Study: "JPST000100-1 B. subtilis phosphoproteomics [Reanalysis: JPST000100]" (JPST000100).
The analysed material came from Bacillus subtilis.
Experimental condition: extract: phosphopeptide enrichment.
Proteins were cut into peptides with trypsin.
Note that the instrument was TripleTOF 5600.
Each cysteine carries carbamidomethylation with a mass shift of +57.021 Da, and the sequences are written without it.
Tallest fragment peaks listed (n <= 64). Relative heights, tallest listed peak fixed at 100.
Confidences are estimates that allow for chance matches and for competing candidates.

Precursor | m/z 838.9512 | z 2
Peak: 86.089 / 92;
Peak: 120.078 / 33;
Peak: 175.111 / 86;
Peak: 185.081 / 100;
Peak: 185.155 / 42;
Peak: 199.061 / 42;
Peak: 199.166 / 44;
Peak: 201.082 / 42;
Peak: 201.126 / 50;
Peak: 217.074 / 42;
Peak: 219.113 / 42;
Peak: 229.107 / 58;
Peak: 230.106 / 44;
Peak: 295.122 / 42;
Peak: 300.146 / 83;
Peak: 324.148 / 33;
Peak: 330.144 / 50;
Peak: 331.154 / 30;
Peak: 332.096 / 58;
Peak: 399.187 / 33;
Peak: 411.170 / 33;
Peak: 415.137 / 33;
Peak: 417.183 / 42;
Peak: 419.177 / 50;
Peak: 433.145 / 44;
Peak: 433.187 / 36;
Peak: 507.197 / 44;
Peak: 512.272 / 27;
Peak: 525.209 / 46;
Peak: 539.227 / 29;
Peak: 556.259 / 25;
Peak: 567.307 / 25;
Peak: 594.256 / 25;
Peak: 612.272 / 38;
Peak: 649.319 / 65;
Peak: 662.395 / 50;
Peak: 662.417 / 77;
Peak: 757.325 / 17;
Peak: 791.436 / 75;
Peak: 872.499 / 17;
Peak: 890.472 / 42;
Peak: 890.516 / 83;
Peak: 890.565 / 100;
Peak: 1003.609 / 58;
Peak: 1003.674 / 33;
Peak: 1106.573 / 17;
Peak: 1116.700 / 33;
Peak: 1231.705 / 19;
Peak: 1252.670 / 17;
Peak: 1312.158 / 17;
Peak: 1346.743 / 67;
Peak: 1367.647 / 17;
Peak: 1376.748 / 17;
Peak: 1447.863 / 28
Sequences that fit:
1) GATTDDLLVEAFAVVR, 90%
Modifications: none; Molecular formula: C74H121N19O25; Theoretical neutral mass: 1675.8781 Da; Error: +5.8 ppm; Matched intensity: 17%; Cleavages seen: 7 of 15; Source protein: Protein translocase subunit SecA (secA, P28366); Taxon: Bacillus subtilis; Neutral mass: 1675.888 Da; Residues whose order the peaks leave open: G1-T4, A11-R16
Explained peaks: y6 = 662.395 | y7 = 791.436 | y8 = 890.516 | y9 = 1003.609 | y10 = 1116.700 | y11 = 1231.705 | y12 = 1346.743 | y8-H2O = 872.499